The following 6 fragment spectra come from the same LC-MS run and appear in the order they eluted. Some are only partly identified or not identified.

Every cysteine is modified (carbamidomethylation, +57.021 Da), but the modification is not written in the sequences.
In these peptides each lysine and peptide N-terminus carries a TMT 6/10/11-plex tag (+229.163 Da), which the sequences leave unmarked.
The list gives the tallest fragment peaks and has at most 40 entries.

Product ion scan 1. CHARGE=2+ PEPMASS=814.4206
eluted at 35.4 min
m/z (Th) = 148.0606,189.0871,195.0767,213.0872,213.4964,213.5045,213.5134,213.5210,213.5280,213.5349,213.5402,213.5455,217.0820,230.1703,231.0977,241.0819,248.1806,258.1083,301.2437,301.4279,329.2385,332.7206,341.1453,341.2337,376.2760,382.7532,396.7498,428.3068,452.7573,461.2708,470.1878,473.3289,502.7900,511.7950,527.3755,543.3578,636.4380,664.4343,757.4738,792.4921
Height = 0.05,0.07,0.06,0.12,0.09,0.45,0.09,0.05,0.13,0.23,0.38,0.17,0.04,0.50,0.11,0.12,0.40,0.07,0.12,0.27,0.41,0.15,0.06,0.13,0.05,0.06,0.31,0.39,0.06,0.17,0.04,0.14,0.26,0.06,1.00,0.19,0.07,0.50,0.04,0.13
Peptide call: VVVHQETEISEE - probable
Monoisotopic mass: 1626.8304 Da
Bonds covered: 8 of 11
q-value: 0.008
Protein: Protein 4.1 (Epb41, P48193)
Ion assignments:
148.0606	y1
329.2385	b1
428.3068	b2
527.3755	b3
664.4343	b4
792.4921	b5
461.2708	b6^2
511.7950	b7^2
452.7573	b6-NH3^2
502.7900	b7-H2O^2
301.2437	a1
636.4380	a4
189.0871	int(SE-CO)
213.0872	int(ET-H2O)
217.0820	int(SE)
231.0977	int(ET)
258.1083	int(QE)
230.1703	whole tag

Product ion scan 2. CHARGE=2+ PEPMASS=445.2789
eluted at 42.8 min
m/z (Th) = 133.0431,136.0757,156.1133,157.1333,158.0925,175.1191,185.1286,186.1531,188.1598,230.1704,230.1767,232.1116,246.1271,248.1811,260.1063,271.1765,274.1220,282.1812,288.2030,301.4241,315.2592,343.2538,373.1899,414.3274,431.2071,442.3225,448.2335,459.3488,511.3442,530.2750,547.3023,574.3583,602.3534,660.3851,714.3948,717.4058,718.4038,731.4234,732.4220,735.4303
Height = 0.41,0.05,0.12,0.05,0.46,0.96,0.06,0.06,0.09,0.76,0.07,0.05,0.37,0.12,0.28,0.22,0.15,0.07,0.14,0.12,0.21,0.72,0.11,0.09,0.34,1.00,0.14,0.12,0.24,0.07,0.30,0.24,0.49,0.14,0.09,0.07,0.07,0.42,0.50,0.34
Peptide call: unassigned

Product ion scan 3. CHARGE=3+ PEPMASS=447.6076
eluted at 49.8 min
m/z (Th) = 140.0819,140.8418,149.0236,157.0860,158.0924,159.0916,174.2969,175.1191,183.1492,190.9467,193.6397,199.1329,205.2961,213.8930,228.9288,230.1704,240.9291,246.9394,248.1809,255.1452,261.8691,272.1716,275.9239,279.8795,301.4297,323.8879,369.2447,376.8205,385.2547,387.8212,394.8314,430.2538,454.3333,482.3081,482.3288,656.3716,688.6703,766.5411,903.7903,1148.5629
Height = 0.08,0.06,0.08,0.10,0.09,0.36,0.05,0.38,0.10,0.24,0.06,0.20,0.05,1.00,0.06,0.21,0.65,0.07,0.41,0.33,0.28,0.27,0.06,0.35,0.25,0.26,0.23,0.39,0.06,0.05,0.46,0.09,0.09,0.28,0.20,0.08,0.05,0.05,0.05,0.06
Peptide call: RLWSSPLPR - probable
Monoisotopic mass: 1339.7927 Da
Bonds covered: 6 of 8
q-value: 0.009
Protein: CUB and Sushi multiple domains 2 (Csmd2, V9GX34)
Ion assignments:
175.1191	y1
272.1716	y2
385.2547	y3
482.3081	y4
656.3716	y6
193.6397	b1^2
430.2538	b5^2
158.0924	y1-NH3
255.1452	y2-NH3
482.3288	b2-NH3
159.0916	W immonium
230.1704	whole tag

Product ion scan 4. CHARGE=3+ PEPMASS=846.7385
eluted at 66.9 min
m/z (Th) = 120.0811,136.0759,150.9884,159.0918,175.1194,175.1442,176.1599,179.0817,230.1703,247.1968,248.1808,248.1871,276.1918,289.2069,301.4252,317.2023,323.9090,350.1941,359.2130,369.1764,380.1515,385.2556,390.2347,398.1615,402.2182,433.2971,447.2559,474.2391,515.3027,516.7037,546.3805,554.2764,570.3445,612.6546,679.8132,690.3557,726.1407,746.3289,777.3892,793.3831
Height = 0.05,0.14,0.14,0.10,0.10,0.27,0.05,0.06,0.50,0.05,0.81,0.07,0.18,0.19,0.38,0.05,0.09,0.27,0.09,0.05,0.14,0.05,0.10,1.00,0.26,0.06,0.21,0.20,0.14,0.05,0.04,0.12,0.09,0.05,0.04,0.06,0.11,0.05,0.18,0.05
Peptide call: no confident match

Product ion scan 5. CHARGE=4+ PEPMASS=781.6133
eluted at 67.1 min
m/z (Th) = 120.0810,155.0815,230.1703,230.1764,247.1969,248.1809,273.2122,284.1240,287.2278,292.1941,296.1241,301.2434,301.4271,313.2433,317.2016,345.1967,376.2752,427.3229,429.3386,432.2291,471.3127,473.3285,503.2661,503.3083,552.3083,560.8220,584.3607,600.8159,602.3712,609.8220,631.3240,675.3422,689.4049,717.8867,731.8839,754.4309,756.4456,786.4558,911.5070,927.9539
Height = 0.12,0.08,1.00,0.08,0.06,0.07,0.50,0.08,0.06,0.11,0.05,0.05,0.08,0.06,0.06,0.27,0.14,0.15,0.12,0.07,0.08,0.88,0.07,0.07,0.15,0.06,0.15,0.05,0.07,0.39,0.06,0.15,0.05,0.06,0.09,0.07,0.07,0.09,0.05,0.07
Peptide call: unassigned

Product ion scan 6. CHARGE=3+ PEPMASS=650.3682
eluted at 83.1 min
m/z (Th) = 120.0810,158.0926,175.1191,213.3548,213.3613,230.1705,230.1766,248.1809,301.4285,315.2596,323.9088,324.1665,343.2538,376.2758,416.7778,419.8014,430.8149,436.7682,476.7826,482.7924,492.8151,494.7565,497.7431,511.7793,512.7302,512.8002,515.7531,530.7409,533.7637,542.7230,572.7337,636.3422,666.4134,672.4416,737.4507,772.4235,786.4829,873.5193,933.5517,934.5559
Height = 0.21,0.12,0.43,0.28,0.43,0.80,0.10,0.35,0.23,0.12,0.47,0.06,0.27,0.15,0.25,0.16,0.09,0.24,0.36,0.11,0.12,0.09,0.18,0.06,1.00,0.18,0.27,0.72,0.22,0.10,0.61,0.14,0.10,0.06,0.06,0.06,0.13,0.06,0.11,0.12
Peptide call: LPSRAM[Oxidation]DFNGILTIR - probable
Monoisotopic mass: 1948.0767 Da
Bonds covered: 5 of 14
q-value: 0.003
Protein: Basement membrane-specific heparan sulfate proteoglycan core protein (Hspg2, Q05793)
Ion assignments:
175.1191	y1
672.4416	y6
786.4829	y7
933.5517	y8
343.2538	b1
158.0926	y1-NH3
666.4134	b4-NH3
737.4507	b5-NH3
315.2596	a1
120.0810	F immonium
230.1705	whole tag
934.5559	y8+i

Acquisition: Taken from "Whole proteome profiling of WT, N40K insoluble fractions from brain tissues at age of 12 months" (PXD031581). Organism of origin: Mus musculus. Digestion was done with trypsin. Precursors were fragmented using HCD; instrument: Q Exactive HF.